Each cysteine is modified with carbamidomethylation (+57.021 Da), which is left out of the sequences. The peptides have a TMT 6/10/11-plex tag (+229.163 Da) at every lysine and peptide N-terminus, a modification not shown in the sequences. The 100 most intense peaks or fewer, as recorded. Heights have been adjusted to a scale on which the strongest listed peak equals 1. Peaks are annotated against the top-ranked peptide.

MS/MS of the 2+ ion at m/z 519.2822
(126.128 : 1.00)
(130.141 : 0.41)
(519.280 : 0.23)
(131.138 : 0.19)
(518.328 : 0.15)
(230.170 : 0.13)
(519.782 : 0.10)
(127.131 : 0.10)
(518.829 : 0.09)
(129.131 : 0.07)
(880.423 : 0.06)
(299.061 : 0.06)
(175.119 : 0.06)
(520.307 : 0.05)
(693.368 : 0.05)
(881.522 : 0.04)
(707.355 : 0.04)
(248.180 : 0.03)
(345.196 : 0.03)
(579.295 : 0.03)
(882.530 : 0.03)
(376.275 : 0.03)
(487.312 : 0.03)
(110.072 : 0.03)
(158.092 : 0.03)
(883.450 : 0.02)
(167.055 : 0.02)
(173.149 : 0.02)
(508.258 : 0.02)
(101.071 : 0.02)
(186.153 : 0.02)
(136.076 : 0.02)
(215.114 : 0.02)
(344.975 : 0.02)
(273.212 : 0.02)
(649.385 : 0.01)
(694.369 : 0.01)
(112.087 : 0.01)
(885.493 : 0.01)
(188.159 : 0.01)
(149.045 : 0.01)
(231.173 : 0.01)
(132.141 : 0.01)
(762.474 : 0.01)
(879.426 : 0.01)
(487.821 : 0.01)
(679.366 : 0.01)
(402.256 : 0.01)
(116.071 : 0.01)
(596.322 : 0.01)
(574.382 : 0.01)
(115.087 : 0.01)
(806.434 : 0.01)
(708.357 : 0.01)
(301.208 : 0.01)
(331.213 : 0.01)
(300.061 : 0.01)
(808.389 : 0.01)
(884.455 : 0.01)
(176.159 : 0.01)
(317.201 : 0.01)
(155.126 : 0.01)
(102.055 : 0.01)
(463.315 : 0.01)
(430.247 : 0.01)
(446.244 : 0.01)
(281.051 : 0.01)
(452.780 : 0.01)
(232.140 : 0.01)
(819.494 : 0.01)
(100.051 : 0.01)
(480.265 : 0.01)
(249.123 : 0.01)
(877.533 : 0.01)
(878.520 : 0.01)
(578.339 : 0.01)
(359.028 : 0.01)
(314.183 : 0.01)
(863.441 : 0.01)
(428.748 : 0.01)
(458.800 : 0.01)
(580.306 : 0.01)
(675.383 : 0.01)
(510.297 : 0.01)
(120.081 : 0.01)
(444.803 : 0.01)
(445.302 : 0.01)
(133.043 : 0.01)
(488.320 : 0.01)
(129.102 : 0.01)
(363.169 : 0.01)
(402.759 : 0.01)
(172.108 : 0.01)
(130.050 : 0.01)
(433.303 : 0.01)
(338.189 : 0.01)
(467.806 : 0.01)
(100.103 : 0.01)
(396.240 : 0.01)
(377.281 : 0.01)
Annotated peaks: 175.119: y1+ +R, 232.140: y2+ +G, 331.213: y3+ +V, 693.368: y6+ +YAQ, 345.196: b1+ +D, 508.258: b2+ +Y, 579.295: b3+ +A, 707.355: b4+ +Q, 806.434: b5+ +V, 863.441: b6+ +G, 158.092: y1-NH3+, 215.114: y2-NH3+, 314.183: y3-NH3+, 317.201: a1+, 480.265: a2+, 519.280: prec++, 101.071: imm Q, 112.087: imm R-NH3, 136.076: imm Y, 230.170: intact tag, 126.128: reporter ion, 127.131: reporter ion, 129.131: reporter ion, 130.141: reporter ion, 131.138: reporter ion, 132.141: reporter ion 13C, 231.173: intact tag 13C, 519.782: prec++ 13C, 694.369: y6+ 13C, 708.357: b4+ 13C
Candidates, best first:
#1 DYAQVGR (prob. 0.95)
Mods: only the fixed ones
Formula: C42[13C]4H73N12[15N]O14
Calculated mass: 1036.5504 Da
Precursor error: -0.6 ppm
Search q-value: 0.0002
Organism: Equus caballus
Measured neutral mass: 1036.550 Da
Residues whose order the peaks leave open: none

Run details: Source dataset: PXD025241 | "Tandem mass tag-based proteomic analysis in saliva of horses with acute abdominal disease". Sample: Equus caballus. Sample details: material: saliva; mixed conditions: acute abdominal disease and healthy horses with pooled internal standard. Proteolytic enzyme: trypsin. The spectra were recorded on Q Exactive Plus.